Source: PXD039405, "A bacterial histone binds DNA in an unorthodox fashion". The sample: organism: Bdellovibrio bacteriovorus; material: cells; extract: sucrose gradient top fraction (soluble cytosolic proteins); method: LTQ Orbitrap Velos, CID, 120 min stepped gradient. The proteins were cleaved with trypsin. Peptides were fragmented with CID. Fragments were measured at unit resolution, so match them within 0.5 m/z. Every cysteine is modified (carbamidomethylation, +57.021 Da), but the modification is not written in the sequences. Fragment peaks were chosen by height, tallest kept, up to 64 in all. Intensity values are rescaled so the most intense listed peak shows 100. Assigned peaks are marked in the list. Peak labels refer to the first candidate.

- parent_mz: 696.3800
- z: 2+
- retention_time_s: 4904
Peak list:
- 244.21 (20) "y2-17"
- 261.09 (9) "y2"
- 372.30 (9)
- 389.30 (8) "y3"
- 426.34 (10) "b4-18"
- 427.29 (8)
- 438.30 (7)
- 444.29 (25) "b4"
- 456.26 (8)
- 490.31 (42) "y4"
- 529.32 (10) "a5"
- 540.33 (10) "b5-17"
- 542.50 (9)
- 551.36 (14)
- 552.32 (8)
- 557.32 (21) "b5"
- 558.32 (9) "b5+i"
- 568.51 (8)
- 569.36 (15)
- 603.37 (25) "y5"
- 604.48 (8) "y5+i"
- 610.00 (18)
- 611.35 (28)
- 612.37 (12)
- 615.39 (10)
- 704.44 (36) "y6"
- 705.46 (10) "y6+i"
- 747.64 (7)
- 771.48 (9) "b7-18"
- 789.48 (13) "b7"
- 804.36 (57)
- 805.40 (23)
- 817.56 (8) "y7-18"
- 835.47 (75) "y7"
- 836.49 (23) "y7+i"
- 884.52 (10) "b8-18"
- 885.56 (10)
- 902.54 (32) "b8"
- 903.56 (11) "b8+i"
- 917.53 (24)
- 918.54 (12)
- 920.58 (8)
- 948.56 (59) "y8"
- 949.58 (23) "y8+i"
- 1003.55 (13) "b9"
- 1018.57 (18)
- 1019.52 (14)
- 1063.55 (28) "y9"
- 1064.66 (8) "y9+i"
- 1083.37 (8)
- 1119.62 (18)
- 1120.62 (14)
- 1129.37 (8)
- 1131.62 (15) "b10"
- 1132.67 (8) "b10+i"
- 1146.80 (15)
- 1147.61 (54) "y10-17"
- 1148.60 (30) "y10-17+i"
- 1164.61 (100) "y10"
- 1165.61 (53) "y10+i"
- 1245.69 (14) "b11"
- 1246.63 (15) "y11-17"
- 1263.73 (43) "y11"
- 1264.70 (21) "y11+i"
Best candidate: KVTDLMTLTQNK
Est. probability: 99%
Modifications: none
Mass error: -2.6 ppm
Source protein: Chromosome partition protein Smc (B9G79_17490, A0A1Z3NCN8)
Residues: 350-361
Organism: Bdellovibrio bacteriovorus
Measured neutral mass: 1390.745 Da
Residues the ladder does not order: none